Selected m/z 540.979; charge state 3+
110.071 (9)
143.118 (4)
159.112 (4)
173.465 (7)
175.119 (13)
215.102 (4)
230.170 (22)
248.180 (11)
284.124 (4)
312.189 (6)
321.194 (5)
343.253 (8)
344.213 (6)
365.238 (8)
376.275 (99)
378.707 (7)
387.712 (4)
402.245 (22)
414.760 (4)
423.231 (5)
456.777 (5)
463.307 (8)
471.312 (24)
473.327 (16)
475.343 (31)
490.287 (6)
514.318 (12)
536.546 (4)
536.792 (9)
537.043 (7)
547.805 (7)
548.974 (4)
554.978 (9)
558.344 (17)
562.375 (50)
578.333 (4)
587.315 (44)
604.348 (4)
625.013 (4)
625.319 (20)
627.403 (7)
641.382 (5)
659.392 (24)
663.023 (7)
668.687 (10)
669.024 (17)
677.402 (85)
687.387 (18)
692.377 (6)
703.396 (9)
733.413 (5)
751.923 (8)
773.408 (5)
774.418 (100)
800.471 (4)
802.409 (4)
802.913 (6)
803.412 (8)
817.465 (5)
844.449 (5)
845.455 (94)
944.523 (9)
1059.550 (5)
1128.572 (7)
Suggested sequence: (tmt)-IQSTDAVDSVK(tmt), 99%
Chemical formula: C64[13C]8H123N15[15N]2O24; Theoretical neutral mass: 1619.9136 Da; Cleavages seen: 10 of 10; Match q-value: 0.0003; Protein match: Phosphopantothenate-cysteine ligase-like protein (CTHT_0012610, G0S176); Location: 211-221; Organism: Chaetomium thermophilum; Order taken from the database: none
Annotated peaks: internal VD = 215.102, intact tag = 230.170, b1 = 343.253, y1 = 376.275, b2 = 471.312, y2 = 475.343, b3 = 558.344, y3 = 562.375, b4-H2O = 641.382, b4 = 659.392, y4 = 677.402, b5 = 774.418, a6 = 817.465, b6 = 845.455, b7 = 944.523, b8 = 1059.550, b9-H2O = 1128.572

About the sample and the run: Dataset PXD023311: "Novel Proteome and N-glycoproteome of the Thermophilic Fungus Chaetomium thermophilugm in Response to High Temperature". This sample is of Thermochaetoides thermophila origin. Digest: trypsin. The instrument in this experiment was Q Exactive Plus; ions were fragmented by HCD.